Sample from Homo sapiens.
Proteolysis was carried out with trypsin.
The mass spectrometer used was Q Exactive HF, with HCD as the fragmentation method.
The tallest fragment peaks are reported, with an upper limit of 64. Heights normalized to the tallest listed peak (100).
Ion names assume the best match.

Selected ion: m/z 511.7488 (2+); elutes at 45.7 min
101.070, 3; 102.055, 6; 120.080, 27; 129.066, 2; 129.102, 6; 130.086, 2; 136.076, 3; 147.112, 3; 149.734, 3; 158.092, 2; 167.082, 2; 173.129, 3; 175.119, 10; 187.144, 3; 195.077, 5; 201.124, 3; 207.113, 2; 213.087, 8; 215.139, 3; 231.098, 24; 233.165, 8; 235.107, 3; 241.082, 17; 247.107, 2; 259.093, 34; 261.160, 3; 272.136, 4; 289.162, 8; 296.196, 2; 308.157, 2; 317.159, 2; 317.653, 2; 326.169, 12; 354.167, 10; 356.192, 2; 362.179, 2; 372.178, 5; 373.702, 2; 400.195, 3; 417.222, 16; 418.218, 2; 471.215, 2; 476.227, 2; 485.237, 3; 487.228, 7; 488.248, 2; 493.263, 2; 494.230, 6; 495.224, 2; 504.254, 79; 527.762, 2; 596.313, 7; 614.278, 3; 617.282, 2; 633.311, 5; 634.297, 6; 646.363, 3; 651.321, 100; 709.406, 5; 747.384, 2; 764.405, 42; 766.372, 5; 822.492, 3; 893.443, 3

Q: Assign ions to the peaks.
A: immonium Q (101.070); a1 (102.055); immonium F (120.080); y1-17 (158.092); y1 (175.119); int. FS-28 (207.113); a2 (231.098); int. IF-28 (233.165); int. FS (235.107); b2-18 (241.082); b2 (259.093); int. IF (261.160); y2-17 (272.136); y2 (289.162); y5-18^2 (317.159); y5-17^2 (317.653); y5^2 (326.169); b3-18 (354.167); b3 (372.178); y6-18^2 (373.702); y3-17 (400.195); y3 (417.222); y4-17 (487.228); y4 (504.254); y5-18 (633.311); y5-17 (634.297); y5 (651.321); y6-17 (747.384); y6 (764.405); y7 (893.443)

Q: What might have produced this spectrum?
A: EEIFSQNR
ID confidence: 0.99
Could also be: -

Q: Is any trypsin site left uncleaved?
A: No missed sites.

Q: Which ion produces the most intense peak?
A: Ion: y5. m/z: 651.321. Corresponds to the last 5 residues (FSQNR), charge 1+.

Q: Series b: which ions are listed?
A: b2 and b3.

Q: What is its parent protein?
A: Myosin-14 (MYH14, Q7Z406), residues 1686 to 1693.